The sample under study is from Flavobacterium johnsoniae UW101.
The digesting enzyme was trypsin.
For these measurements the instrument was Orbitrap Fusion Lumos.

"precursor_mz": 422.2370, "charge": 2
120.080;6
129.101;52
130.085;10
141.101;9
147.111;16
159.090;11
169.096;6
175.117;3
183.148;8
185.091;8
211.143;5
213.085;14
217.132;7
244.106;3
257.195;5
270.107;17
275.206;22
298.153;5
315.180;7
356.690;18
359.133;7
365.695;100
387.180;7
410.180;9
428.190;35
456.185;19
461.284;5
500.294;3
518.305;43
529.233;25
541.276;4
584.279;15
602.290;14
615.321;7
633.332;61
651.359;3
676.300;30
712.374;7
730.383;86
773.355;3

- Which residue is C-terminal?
  It is lysine (K).

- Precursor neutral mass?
  Result 842.459 Da; calc: (m/z − 1.00728) × 2.

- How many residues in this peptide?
  7 residues in total.

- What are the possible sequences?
  IPDGWKK
Confidence: 99%

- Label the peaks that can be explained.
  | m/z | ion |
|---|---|
| 365.695 | y6 2+ |
| 730.383 | y6 |
| 633.332 | y5 |
| 129.101 | y1-H2O |
| 518.305 | y4 |
| 275.206 | y2 |
| 456.185 | int. PDGW |
| 356.690 | y6-H2O 2+ |
| 270.107 | int. PDG |
| 147.111 | y1 |
| 584.279 | int. PDGWK |
| 213.085 | int. PD |
| 159.090 | imm(W) |
| 130.085 | y1-NH3 |
| 183.148 | a2 |
| 185.091 | int. PD-CO |
| 315.180 | int. WK |
| 359.133 | int. DGW |
| 615.321 | y5-H2O |
| 712.374 | y6-H2O |
| 461.284 | y3 |
| 257.195 | y2-H2O |
| 211.143 | b2 |
| 244.106 | int. GW |
| 500.294 | y4-H2O |

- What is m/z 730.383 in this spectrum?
  The ion at m/z 730.383 is y6, corresponding to the last 6 residues (PDGWKK), charge 1+.